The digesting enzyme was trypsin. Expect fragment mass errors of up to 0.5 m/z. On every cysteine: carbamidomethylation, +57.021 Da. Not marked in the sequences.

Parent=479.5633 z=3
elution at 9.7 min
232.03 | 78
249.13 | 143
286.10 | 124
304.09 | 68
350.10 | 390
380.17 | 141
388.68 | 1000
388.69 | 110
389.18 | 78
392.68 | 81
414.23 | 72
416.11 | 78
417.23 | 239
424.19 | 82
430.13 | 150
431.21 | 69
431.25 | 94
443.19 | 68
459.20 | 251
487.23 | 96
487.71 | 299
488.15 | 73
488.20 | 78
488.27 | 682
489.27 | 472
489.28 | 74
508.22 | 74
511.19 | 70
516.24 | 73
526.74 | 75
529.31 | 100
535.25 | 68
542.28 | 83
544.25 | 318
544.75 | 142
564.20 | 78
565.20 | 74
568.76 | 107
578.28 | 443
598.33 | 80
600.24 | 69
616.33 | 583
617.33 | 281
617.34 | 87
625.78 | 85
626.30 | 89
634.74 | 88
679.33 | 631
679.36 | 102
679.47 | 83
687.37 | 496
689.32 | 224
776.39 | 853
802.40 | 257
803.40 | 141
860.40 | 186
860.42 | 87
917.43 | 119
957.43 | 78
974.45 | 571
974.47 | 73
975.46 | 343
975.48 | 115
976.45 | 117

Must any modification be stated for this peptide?
Yes. To report: a diglycine remnant of ubiquitin on K11.

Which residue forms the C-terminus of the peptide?
It is arginine (R).

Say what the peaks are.
488.27 [y3], 616.33 [y4], 974.45 [y8], 687.37 [y5], 350.10 [b3], 544.25 [y9^2], 487.71 [y8^2], 617.33 [y4 M+1], 802.40 [y6], 459.20 [y7^2], 417.23 [y2], 803.40 [y6 M+1], 917.43 [y7], 626.30 [y10^2], 392.68 [y6-18^2], 598.33 [y4-18], 957.43 [y8-17], 535.25 [y9-18^2]

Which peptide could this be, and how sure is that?
DAYIGDDAQAK[GG]R [almost certain, 99%]

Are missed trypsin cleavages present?
No missed sites.

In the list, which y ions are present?
y2, y3, y4, y5, y6, y7, y8, y9 and y10.